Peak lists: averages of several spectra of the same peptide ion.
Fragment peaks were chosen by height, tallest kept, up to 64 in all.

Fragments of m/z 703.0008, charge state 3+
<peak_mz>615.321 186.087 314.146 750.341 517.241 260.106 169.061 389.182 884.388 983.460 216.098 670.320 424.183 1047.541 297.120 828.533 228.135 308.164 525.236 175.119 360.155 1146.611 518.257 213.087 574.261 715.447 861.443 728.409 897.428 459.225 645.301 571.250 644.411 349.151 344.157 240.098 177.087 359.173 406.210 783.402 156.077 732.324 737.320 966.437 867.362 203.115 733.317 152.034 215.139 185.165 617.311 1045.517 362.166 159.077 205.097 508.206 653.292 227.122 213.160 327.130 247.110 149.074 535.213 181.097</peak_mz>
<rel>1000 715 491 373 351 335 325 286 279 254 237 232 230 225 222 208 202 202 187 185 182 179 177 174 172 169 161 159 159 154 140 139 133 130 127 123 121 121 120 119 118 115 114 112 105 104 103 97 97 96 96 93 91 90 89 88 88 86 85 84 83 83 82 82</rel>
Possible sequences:
* GQQPNPDFVLNFPQYQGAS [almost certain]
Modified residues: none
Chemical formula: C95H135N25O30
Calculated monoisotopic mass: 2105.9807 Da
Intensity explained: 54%
Protein: 3-isopropylmalate dehydratase small subunit (leuD, P30126)
Organism: Escherichia coli
Marked peaks: b2 186.087, b3 314.146, y7 750.341, int(PQYQ) 517.241, b2-NH3 169.061, int(PQY) 389.182, b8 884.388, b9 983.460, y3-H2O 216.098, int(PNPDFV) 670.320, int(PNPD) 424.183, b3-NH3 297.120, b5 525.236, int(PDF) 360.155, int(PQYQG) 574.261, int(PDFV) 459.225, int(PQYQGA) 645.301, int(PNPDF) 571.250, int(YQG) 349.151, y4-H2O 344.157, y2 177.087, int(NFP) 359.173, y7-H2O 732.324, b7 737.320, b9-NH3 966.437, b8-NH3 867.362, y7-NH3 733.317, y4 362.166, y2-H2O 159.077, y6 653.292, int(NPD) 327.130

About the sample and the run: Sampled organism(s): Escherichia coli. Fragmentation | HCD.